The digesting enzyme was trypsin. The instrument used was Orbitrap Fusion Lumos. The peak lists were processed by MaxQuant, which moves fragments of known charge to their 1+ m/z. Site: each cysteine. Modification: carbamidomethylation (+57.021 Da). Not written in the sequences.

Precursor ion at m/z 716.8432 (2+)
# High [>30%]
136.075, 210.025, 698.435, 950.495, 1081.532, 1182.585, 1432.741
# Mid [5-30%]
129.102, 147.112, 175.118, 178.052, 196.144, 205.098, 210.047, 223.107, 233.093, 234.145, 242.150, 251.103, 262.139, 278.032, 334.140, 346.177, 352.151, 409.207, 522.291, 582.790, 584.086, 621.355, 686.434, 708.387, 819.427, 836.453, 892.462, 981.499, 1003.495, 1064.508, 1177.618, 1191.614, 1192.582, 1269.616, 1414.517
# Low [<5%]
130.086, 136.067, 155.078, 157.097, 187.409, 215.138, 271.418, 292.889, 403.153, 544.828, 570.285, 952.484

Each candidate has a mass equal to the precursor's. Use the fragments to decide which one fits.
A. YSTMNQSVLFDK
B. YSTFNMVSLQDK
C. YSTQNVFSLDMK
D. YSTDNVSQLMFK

Select A (YSTMNQSVLFDK).

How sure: confident
Fragment ions: {"129.10": "y1-H2O", "130.09": "y1-NH3", "136.08": "imm(Y)", "147.11": "y1", "223.11": "a2", "233.09": "b2-H2O", "251.10": "b2", "262.14": "y2", "334.14": "b3-H2O", "352.15": "b3", "409.21": "y3", "522.29": "y4", "582.79": "y10-H2O 2+", "621.36": "y5", "708.39": "y6", "819.43": "y7-NH3", "836.45": "y7", "950.50": "y8", "1064.51": "y9-NH3", "1081.53": "y9", "1182.59": "y10", "1269.62": "y11"}